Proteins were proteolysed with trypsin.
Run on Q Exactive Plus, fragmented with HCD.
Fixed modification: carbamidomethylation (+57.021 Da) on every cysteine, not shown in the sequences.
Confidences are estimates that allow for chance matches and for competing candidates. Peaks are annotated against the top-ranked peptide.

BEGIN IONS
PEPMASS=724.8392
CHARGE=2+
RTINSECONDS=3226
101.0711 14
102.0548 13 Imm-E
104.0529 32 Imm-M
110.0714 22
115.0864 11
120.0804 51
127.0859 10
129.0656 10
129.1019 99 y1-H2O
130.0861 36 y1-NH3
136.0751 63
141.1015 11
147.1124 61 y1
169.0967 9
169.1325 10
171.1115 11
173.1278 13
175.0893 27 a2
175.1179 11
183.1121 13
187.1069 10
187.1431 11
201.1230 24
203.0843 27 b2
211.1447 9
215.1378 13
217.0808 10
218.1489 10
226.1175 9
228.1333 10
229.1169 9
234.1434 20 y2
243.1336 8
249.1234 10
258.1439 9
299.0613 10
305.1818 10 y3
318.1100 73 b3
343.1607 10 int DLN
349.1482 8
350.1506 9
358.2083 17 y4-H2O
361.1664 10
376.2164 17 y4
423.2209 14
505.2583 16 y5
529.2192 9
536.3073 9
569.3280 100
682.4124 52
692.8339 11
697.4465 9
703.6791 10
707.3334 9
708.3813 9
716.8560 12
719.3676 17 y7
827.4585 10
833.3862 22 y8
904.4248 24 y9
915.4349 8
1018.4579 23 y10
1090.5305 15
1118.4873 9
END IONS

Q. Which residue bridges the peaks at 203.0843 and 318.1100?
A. Peak-to-peak difference 115.0257; matches aspartate (D), residue mass 115.0269.

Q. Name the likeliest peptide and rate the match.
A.
1. MADLNANDVEAASK 99%

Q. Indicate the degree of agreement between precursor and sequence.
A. The error is +1.8 ppm, given a calculated m/z of 724.8379.